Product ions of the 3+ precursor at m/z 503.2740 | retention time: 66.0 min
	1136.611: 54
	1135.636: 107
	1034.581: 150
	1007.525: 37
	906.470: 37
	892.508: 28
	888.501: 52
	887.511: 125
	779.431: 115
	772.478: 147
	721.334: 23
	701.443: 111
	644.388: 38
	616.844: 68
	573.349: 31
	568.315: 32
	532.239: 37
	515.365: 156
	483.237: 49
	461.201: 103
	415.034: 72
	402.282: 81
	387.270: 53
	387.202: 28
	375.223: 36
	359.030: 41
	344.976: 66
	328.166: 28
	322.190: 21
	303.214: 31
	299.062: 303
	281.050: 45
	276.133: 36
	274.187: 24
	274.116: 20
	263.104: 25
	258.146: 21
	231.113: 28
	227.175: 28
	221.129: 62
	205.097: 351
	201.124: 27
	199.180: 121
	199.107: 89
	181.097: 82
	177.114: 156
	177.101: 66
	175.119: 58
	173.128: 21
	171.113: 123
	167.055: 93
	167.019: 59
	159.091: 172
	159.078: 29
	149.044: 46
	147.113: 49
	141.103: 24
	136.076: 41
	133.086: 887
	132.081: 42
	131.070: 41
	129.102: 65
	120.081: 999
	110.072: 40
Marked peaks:
120.081,imm F
205.097,b2
159.091,imm W
515.365,y4
1034.581,y8
772.478,y6
887.511,y7
171.113,int(PT-CO)
701.443,y5
1135.636,y9
461.201,int(PTFD)
199.107,int(PT)
181.097,int(PT-H2O)
402.282,y3
616.844,y10++
177.101,a2
129.102,y1-H2O
147.113,y1
532.239,int(PTFDA)
276.133,b3
568.315,y9++
303.214,y2
263.104,int(FD)
Sequences that fit:
1. FGAPTFDAWIVRK, 99%
PTMs: none
Elemental formula: C73H106N18O17
Share of listed intensity explained: 51%
Backbone bonds with an ion: 11 of 12
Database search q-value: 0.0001
Measured neutral mass: 1506.800 Da

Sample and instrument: The digest was prepared with trypsin. Spectra were acquired by HCD fragmentation; the instrument was Q Exactive.